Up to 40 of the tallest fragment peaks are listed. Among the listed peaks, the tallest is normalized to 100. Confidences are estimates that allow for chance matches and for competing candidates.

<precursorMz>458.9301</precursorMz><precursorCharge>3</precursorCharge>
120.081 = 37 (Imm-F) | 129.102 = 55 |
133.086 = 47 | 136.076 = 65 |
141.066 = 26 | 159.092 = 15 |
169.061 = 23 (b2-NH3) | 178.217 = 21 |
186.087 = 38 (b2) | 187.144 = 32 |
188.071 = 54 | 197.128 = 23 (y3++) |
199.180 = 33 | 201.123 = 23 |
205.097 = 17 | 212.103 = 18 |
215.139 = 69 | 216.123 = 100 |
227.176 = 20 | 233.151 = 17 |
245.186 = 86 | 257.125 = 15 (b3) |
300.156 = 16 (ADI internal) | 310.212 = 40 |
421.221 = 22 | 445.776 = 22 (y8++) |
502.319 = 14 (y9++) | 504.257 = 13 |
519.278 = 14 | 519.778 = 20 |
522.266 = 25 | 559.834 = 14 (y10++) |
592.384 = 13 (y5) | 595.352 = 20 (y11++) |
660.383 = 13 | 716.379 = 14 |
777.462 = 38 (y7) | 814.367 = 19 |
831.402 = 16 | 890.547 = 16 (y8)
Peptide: ANADIINAAKKFV, confident
Calculated monoisotopic mass: 1373.7667 Da | Mass error: +1.3 ppm | Explained intensity: 24% | Bond coverage: 7 of 12 | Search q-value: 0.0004 | Protein match: Cytochrome b-c1 complex subunit 2, mitochondrial (UQCRC2, P22695)

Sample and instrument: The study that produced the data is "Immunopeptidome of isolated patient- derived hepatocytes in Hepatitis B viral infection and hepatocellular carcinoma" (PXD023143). Sample from Homo sapiens. Conditions of this sample: extract: HLA-I bound peptides (immunoprecipitation). No protease was used to prepare these peptides. Mass spectrometer Orbitrap Fusion Lumos, fragmentation HCD.